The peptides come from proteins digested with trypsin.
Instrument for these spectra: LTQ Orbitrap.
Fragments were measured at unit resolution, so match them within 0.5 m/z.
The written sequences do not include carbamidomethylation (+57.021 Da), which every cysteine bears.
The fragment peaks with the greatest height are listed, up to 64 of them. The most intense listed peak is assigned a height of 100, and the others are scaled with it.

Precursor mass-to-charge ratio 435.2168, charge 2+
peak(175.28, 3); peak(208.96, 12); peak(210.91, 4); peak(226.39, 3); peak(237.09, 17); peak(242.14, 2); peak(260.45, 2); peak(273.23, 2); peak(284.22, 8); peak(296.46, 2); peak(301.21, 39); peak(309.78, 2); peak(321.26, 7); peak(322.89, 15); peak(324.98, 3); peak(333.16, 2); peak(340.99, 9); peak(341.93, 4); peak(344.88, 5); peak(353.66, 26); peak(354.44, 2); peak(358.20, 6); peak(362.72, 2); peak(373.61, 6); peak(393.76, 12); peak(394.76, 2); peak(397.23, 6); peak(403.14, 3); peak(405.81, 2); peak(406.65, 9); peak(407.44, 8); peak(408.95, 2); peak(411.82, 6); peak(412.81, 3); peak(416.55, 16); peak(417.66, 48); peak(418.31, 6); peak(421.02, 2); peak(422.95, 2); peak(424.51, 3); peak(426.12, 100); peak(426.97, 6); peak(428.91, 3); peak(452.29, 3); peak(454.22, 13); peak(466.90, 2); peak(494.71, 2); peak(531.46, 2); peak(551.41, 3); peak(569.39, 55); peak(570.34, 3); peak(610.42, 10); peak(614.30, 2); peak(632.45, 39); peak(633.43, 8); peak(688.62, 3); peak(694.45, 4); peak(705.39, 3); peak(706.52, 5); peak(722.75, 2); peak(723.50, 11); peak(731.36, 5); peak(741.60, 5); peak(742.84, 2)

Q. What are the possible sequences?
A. YHDGHLK
Match probability: 99%

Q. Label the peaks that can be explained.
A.
237.09 b4²⁺
301.21 b2
397.23 y3
426.12 prec-H2O²⁺
454.22 y4
551.41 y5-H2O
569.39 y5
570.34 y5+i
610.42 b5
705.39 b6-H2O
706.52 y6
723.50 b6

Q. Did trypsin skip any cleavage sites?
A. No, none.

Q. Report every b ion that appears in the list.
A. b2, b4, b5 and b6.

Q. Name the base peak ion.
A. The peak at m/z 426.12 is prec-H2O²⁺: the whole peptide after loss of water.

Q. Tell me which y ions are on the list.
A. y3, y4, y5 and y6.